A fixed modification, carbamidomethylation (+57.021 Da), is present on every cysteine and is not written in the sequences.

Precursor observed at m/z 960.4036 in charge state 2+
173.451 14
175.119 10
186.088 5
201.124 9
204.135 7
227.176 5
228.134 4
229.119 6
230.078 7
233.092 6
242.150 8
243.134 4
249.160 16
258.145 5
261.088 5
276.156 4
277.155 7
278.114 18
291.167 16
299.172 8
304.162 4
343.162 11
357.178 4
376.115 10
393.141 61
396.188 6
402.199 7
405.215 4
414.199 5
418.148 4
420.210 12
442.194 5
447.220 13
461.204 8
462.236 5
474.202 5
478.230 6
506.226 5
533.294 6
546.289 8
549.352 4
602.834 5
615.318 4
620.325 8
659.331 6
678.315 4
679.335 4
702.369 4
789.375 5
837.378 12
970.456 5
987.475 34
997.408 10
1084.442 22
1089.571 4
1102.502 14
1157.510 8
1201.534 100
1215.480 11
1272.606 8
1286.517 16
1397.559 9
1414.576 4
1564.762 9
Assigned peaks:
204.14: y2
261.09: b2-NH3
278.11: b2
291.17: y3
343.16: int(NDI)
357.18: int(DIQ)
376.12: b3-NH3
393.14: b3
402.20: y4-H2O
420.21: y4
478.23: a4
506.23: b4
533.29: y5
620.33: y6
837.38: y8
997.41: y9
1084.44: y10
1215.48: y11
1286.52: y12
1397.56: y13-NH3
1414.58: y13
Assignment: YNDIQAMSCGCSIESGK, probability 99%
Modifications: only the fixed ones | Theoretical neutral mass: 1918.7859 Da | Precursor mass error: +3.5 ppm | Bonds covered: 13 of 16 | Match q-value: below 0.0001 | Order not fixed by the main ion series: Y1-N2, G10-C11, G16-K17

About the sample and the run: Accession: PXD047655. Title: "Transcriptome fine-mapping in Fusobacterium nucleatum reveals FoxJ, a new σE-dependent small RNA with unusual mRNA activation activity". Species of origin: Fusobacterium nucleatum subsp. nucleatum ATCC 23726. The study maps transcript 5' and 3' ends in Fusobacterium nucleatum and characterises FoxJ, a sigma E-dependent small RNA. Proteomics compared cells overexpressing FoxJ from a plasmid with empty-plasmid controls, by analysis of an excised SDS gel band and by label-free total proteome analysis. Experimental condition: strain: ATCC 23726; material: cells; genome: NZ_CP028109.1. Protease used: trypsin. Measured on Orbitrap Fusion (HCD).